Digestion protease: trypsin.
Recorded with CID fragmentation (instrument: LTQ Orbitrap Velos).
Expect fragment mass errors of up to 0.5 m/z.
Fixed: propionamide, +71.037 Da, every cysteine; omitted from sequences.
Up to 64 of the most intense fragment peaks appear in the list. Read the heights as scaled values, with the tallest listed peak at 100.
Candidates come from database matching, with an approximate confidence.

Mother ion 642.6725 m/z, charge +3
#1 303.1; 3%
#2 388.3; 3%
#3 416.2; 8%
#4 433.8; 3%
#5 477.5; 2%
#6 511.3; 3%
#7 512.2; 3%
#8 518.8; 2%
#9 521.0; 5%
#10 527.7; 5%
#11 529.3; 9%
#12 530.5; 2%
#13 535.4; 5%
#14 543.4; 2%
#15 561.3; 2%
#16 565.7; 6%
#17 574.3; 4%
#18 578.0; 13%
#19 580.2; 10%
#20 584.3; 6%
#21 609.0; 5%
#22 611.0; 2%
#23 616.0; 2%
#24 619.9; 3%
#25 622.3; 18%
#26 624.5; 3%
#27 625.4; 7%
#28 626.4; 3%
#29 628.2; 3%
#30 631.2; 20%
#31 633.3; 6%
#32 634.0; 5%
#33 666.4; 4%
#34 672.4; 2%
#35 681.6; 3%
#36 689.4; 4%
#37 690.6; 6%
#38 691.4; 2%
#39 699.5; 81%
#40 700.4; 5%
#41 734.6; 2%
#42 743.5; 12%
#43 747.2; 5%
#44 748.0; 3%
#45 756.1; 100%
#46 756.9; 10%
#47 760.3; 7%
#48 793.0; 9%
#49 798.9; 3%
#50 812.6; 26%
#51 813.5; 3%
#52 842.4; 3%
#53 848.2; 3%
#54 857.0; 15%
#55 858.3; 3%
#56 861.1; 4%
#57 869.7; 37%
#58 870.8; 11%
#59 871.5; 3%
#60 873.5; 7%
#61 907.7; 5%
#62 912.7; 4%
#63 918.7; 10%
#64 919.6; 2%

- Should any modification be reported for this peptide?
  The answer is no.

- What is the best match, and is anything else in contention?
  TSNLLNENSSSLHGLLAR
Confidence in the match: very strong

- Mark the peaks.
  666.4 -> y6, 578.0 -> y11++, 756.1 -> y14++, 812.6 -> y15++, 869.7 -> y16++, 580.2 -> y16+++, 303.1 -> b3, 416.2 -> b4, 631.2 -> b12++, 529.3 -> y5 or b5, 622.3 -> b12-H2O++ or b12-NH3++, 699.5 -> y13++ or b13++

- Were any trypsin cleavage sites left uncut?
  No missed cleavages.